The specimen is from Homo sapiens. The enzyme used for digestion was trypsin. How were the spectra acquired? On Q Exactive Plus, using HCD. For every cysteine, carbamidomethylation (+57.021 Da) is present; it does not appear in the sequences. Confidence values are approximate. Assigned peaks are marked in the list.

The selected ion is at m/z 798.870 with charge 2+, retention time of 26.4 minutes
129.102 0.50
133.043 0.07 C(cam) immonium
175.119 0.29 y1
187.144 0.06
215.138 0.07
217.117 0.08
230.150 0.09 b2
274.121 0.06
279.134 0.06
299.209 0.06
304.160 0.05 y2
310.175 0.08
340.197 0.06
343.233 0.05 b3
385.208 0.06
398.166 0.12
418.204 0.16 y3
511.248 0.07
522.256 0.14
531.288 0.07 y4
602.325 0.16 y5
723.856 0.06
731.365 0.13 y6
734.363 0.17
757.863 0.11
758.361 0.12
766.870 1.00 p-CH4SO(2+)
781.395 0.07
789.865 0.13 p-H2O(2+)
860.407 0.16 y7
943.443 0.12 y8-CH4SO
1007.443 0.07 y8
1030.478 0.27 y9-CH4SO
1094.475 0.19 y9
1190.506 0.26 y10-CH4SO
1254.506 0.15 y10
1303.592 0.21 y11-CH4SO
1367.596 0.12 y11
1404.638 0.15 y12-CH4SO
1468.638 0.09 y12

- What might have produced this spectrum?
  KTLCSM[Oxidation]EEAINER (very high)

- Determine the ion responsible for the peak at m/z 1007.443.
  At m/z 1007.443 the ion is y8, which denotes the last 8 residues (MEEAINER), charge 1+.

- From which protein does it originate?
  Resistin (RETN, Q9HD89), residues 19 to 31.

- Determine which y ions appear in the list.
  y1, y2, y3, y4, y5, y6, y7, y8, y9, y10, y11 and y12.